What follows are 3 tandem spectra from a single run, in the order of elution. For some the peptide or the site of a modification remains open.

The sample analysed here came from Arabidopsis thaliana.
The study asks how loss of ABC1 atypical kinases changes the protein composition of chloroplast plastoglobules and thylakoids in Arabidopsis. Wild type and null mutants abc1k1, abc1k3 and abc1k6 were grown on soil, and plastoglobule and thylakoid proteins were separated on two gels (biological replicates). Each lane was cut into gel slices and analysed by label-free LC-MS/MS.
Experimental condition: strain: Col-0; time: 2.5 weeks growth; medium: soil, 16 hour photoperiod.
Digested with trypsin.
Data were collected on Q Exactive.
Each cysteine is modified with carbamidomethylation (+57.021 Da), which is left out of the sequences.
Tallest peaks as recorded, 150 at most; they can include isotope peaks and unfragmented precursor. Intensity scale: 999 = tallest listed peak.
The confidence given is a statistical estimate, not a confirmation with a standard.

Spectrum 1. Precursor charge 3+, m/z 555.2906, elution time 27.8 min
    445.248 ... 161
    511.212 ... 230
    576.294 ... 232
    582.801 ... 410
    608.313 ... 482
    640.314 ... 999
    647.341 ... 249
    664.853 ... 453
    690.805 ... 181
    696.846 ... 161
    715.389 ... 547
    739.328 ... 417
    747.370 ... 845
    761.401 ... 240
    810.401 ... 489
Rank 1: AVTLDGM[+15.9949]AKLCAAAAGK [probable, 90%]
Residues whose order the peaks leave open: A1-V2, G6-A8, L10-K17
Peak annotations:
m/z 445.248: y9 2+
m/z 582.801: y12 2+
m/z 608.313: y13-CH4SO 2+
m/z 640.314: y13 2+
m/z 664.853: y14-CH4SO 2+
m/z 696.846: y14 2+
m/z 747.370: y15 2+
m/z 761.401: y8

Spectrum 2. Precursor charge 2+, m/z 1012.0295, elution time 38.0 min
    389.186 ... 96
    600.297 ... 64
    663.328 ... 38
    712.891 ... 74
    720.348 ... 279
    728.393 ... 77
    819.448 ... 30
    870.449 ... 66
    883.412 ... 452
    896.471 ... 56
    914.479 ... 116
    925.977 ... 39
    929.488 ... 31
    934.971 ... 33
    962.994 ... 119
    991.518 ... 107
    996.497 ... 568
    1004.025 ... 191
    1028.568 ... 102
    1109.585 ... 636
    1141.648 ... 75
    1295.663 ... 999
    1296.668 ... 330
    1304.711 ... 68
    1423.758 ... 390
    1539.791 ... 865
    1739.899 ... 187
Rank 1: VGQSIDKWLLYGSQLCR [probable, 90%]
Residues whose order the peaks leave open: V1-D6, S13-R17
Peak annotations:
m/z 600.297: b6
m/z 663.328: y5
m/z 720.348: y6
m/z 728.393: b7
m/z 883.412: y7
m/z 896.471: b8-H2O
m/z 914.479: b8
m/z 996.497: y8
m/z 1109.585: y9
m/z 1295.663: y10
m/z 1296.668: y10 isotope
m/z 1423.758: y11

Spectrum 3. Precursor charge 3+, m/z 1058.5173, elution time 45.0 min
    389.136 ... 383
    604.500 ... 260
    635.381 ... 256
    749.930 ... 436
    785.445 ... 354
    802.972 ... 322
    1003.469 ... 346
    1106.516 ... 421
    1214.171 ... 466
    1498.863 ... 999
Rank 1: [-17.0265]-QYNLDNMM[+15.9949]DGFYIAPAFMDKLVVHITK [unlikely, 30%]; [-17.0265]-QYNLDNM[+15.9949]MDGFYIAPAFMDKLVVHITK [unlikely, 30%]; another sequence or form [possible, 40%]
Peak annotations (first sequence):
m/z 749.930: y13 2+
m/z 785.445: y14 2+
m/z 1498.863: y13